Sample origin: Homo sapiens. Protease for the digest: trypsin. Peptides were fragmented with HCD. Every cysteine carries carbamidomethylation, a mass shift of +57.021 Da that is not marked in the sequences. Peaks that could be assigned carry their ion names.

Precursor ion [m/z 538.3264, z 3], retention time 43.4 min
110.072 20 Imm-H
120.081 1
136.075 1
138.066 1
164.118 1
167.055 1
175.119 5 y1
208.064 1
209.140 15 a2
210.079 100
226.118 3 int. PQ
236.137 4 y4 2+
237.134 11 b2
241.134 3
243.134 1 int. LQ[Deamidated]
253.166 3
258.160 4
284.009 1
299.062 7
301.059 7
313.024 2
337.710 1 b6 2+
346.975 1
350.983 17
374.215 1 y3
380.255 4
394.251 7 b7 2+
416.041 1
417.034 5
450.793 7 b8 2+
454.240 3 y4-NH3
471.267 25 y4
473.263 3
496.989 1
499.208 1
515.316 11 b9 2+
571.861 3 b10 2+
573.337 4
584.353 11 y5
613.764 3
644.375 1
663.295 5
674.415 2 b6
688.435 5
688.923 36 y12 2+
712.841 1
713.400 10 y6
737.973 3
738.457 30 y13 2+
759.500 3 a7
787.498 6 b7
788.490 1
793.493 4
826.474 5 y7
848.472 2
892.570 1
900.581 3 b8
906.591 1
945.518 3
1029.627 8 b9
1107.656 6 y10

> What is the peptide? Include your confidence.
HVIRPAILQ[Deamidated]LPQAR (secure)

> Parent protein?
Ran-binding protein 3-like (RANBP3L, Q86VV4), residues 121 to 134.

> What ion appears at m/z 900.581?
The m/z 900.581 peak is b8, meaning the first 8 residues (HVIRPAIL), charge 1+.